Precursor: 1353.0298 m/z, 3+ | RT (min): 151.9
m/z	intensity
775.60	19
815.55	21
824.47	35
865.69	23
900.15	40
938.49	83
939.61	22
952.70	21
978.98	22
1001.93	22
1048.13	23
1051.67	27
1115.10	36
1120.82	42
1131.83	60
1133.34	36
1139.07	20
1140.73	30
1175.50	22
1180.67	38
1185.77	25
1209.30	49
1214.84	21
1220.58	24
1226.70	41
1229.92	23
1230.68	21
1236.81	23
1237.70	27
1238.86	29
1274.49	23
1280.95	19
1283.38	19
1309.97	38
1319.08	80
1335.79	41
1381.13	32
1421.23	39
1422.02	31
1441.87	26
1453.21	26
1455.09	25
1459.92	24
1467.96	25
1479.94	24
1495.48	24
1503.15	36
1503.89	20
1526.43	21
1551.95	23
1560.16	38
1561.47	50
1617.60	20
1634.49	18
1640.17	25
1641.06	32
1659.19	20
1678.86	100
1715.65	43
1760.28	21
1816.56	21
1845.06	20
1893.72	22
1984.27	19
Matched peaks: 824.47 y7, 938.49 y8 +N, 1051.67 y9 +I, 1237.70 y11 +SV, 1209.30 y23++, 1459.92 y28++, 1641.06 b15, 1048.13 b19++, 1283.38 b24++, 1319.08 b25++ +A, 1503.89 b29++, 1617.60 b31++ +IN, 1220.58 y11-NH3, 1274.49 b24-H2O++, 1659.19 b32-H2O++, 939.61 y8 isotope
Rank 1: ILVTPHIAFFSDEAVQNLVEGGLNAALSVINTGTC[Carbamidomethyl]ETR
Est. probability: 90%
Molecular formula: C178H286N48O58S
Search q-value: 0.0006
Neutral mass: 4056.068 Da
Order not shown by the fragments: I1-F10, S11-V15, Q16-V19, E20-N24, A26-L27, S28-V29, T32-R38

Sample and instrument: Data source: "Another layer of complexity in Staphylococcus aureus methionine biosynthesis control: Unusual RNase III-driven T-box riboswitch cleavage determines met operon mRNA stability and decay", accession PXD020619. The sample is from Staphylococcus aureus subsp. aureus str. Newman. Digestion: trypsin. Fragmentation by CID. Fragment m/z values are accurate only to about 0.5.